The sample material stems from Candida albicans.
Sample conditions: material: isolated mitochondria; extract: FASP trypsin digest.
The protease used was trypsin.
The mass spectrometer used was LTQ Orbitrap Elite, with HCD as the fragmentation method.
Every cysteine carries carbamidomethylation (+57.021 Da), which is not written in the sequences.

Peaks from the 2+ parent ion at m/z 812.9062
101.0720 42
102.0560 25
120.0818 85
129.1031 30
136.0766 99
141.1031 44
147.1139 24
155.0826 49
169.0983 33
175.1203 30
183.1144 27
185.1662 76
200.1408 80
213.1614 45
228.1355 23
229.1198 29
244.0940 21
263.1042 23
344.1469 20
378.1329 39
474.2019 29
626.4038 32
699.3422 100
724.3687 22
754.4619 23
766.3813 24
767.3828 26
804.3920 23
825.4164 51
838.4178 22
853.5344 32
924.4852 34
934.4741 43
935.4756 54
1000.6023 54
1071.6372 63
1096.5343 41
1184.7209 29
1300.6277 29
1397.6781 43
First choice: NLPGFGDVTFSDISR
Match probability: 99%
Calculated monoisotopic mass: 1623.7893 Da | Matched intensity: 36% | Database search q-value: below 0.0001 | Protein: Aminopeptidase (CAALFM_C303560WA, Q5AEB4) | Protein positions: 386-400 | Species: Candida albicans | Neutral mass: 1623.798 Da | Order taken from the database: N1-L2, G4-F5, G6-D7, F10-S14
Marked peaks: 699.3422 [y13(2+)], 120.0818 [immonium F], 200.1408 [a2], 825.4164 [y7], 1397.6781 [y13], 1096.5343 [y10], 924.4852 [y8], 175.1203 [y1], 474.2019 [PGFGD internal], 1300.6277 [y12], 228.1355 [b2], 804.3920 [p-NH3(2+)], 724.3687 [y6]